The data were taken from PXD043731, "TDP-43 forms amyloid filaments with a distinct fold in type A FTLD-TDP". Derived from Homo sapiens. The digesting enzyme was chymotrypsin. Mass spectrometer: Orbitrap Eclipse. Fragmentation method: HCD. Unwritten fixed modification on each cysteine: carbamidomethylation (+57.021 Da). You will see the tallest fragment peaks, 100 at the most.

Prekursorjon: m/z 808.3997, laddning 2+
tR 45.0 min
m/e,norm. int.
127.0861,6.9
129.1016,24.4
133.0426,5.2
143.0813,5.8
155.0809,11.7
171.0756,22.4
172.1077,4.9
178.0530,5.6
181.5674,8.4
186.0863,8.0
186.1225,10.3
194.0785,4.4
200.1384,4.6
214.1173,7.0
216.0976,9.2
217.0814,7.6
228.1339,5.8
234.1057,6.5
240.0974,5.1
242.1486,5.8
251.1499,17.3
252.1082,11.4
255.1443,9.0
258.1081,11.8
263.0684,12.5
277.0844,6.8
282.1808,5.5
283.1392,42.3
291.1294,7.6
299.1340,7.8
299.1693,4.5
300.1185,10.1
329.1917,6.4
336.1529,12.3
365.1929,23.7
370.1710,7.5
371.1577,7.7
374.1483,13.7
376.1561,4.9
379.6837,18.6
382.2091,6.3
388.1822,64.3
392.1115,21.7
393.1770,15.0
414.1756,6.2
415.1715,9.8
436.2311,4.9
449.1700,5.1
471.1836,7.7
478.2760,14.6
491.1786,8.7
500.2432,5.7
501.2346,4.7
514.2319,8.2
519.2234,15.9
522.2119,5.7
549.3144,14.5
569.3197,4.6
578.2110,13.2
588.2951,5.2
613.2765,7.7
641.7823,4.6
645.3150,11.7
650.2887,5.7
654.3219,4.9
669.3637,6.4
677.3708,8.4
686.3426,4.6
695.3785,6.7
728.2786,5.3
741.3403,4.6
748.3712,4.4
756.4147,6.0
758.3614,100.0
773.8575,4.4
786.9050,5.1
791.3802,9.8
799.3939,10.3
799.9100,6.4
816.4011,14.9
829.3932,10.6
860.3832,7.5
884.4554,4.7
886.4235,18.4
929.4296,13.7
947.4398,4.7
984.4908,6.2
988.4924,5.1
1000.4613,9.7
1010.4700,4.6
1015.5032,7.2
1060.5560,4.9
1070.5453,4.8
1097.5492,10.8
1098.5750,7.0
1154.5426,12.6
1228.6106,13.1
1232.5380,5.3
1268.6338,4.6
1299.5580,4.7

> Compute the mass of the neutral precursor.
Subtract 1.00728 from the m/z and multiply the result by 2: 1614.785 Da.

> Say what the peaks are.
y2 +QS at 234.11, y3 +G at 291.13, y4 +P at 388.18, y5 +M at 519.22, b2 +NV at 214.12, b3 +C at 374.15, b7 at 816.40, b9 +PA at 984.49, b11 +IM at 1228.61, y2-H2O at 216.10, y2-NH3 at 217.08, y4-H2O at 370.17, y4-NH3 at 371.16, a2 at 186.12, parent-H2O++ at 799.39, immonium C(cam) at 133.04

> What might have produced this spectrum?
NVCVSKQPAIMPGQS - 99%

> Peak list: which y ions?
y2, y3, y4 and y5.

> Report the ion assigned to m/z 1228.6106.
mz=1228.6106; ion=b11; description=the first 11 residues (NVCVSKQPAIM), charge 1+

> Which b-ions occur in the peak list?
b2, b3, b7, b9 and b11.

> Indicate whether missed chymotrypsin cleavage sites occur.
No, none.